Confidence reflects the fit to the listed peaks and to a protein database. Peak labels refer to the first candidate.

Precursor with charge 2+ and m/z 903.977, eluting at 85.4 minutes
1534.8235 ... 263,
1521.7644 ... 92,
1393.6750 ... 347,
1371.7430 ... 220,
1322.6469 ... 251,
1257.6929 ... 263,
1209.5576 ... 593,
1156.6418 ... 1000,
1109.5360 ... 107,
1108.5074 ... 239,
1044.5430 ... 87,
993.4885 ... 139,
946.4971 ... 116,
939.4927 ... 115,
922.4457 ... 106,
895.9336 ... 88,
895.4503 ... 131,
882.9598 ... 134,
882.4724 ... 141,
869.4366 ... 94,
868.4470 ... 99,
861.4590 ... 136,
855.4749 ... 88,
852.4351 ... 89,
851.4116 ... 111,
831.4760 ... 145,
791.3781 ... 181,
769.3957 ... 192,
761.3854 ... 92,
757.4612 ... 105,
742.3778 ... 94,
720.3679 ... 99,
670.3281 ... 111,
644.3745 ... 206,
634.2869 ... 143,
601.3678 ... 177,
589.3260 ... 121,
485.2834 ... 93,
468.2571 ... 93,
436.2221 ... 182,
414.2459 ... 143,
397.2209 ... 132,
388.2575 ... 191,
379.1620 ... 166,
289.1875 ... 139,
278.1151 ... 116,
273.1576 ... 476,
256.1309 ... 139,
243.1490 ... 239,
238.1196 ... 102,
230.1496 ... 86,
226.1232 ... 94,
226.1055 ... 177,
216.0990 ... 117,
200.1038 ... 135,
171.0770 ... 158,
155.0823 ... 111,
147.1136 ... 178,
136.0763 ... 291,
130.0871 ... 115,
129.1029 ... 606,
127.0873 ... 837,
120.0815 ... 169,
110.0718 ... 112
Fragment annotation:
- y1 +K, 147.1136
- y3 +AA, 289.1875
- y4 +V, 388.2575
- y6 +NV, 601.3678
- y8 +MV, 831.4760
- y9 +D, 946.4971
- y11 +PL, 1156.6418
- y12 +T, 1257.6929
- y13 +N, 1371.7430
- y14 +Y, 1534.8235
- b2 +TK(carb), 273.1576
- b3 +Y, 436.2221
- b7, 861.4590
- y1-H2O, 129.1029
- y1-NH3, 130.0871
- b2-NH3, 256.1309
- b5-NH3, 634.2869
- parent-NH3++, 895.4503
- int YNT, 379.1620
- int PLDMVN, 670.3281
- immonium Y, 136.0763
Sequences that fit: {"TK(carb)YNTPLDMVNVVAAK": 0.85}
PTMs: carbamylation on K2; Share of listed intensity explained: 43%; Backbone bonds with an ion: 10 of 15; Neutral mass: 1805.939 Da; Order not fixed by the main ion series: T1-K2, P6-L7, M9-V10, N11-V12

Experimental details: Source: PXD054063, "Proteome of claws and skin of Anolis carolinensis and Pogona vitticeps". The study's record names Anolis carolinensis and Pogona vitticeps. Tissue lysed in urea/thiourea/CHAPSO/DTT at 70 °C, homogenized, reduced, alkylated, SP3 bead cleanup, trypsin/LysC digestion, SPE; nano-LC Ultimate 3000 with Orbitrap Exploris 480 and FAIMS. Sample details: material: back skin. The sample was digested using trypsin. Acquisition: HCD on Orbitrap Exploris 480.